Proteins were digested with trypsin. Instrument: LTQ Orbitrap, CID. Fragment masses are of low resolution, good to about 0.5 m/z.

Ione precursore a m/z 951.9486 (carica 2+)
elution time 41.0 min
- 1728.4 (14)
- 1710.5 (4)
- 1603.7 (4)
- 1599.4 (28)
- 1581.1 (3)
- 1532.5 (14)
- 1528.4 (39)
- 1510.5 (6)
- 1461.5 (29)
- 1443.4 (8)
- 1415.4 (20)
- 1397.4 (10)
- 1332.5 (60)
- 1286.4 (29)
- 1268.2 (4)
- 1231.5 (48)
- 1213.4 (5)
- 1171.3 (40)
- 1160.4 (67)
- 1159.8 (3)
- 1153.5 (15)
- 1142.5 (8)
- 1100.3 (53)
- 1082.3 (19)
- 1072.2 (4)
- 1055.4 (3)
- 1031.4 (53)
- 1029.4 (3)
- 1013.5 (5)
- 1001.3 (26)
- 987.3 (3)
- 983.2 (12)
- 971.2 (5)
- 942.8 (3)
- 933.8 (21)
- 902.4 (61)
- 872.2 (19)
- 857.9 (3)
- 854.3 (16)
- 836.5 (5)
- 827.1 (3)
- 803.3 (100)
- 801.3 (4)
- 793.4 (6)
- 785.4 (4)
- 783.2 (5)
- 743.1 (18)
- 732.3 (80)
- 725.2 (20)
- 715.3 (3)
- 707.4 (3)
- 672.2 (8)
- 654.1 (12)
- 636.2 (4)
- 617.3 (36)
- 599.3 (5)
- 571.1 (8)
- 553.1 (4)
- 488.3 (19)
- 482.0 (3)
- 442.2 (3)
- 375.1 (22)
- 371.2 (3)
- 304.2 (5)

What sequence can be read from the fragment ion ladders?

Precursor m/z 951.9486 at 2+ works out to 1901.883 Da neutral mass.

y series, read from the C-terminus, beginning at water plus a proton (19.018):
y2 304.2: +285.2 = a gap (could be E + R, or V + W, in either order)
y3 375.1: +70.9 = A
y4 488.3: +113.2 = L/I
y5 617.3: +129.0 = E
y6 732.3: +115.0 = D
y7 803.3: +71.0 = A
y8 902.4: +99.1 = V
y9 1031.4: +129.0 = E
y10 1160.4: +129.0 = E
y11 1231.5: +71.1 = A
y12 1332.5: +101.0 = T
y13 1461.5: +129.0 = E
y14 1532.5: +71.0 = A
y15 1603.7: +71.2 = A
Going from the last y ion to the whole peptide (MH+): 299.2 = a gap (could be L/I + W, in either order)

b series, N-terminal end first, starting from the mass of a proton (1.007):
b 371.2: +370.2 = a stretch of undetermined residues
b 442.2: +71.0 = A
b 571.1: +128.9 = E
b 672.2: +101.1 = T
b 743.1: +70.9 = A
b 872.2: +129.1 = E
b 1001.3: +129.1 = E
b 1100.3: +99.0 = V
b 1171.3: +71.0 = A
b 1286.4: +115.1 = D
b 1415.4: +129.0 = E
b 1528.4: +113.0 = L/I
b 1599.4: +71.0 = A
b 1728.4: +129.0 = E
Subtract the last b ion from the whole peptide (MH+, less water): 156.5 = R

Result: [299.2]AAETAEEVADELAER, incomplete where a mass is shown. L stands for leucine or isoleucine, which have the same mass.

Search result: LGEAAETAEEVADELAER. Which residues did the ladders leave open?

The gap of 299.2 is LGE, calculated 299.148.
The peptide's calculated mass is 1901.885 Da.

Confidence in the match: 0.99
Explained peaks:
m/z 304.2: y2
m/z 371.2: b4
m/z 375.1: y3
m/z 442.2: b5
m/z 488.3: y4
m/z 553.1: b6-H2O
m/z 571.1: b6
m/z 599.3: y5-H2O
m/z 617.3: y5
m/z 654.1: b7-H2O
m/z 672.2: b7
m/z 725.2: b8-H2O
m/z 732.3: y6
m/z 743.1: b8
m/z 785.4: y7-H2O
m/z 793.4: y15-H2O²⁺
m/z 803.3: y7
m/z 854.3: b9-H2O
m/z 857.9: y16-H2O²⁺
m/z 872.2: b9
m/z 902.4: y8
m/z 942.8: p-H2O²⁺
m/z 983.2: b10-H2O
m/z 1001.3: b10
m/z 1013.5: y9-H2O
m/z 1031.4: y9
m/z 1082.3: b11-H2O
m/z 1100.3: b11
m/z 1142.5: y10-H2O
m/z 1153.5: b12-H2O
m/z 1160.4: y10
m/z 1171.3: b12
m/z 1213.4: y11-H2O
m/z 1231.5: y11
m/z 1286.4: b13
m/z 1332.5: y12
m/z 1397.4: b14-H2O
m/z 1415.4: b14
m/z 1443.4: y13-H2O
m/z 1461.5: y13
m/z 1510.5: b15-H2O
m/z 1528.4: b15
m/z 1532.5: y14
m/z 1599.4: b16
m/z 1603.7: y15
m/z 1710.5: b17-H2O
m/z 1728.4: b17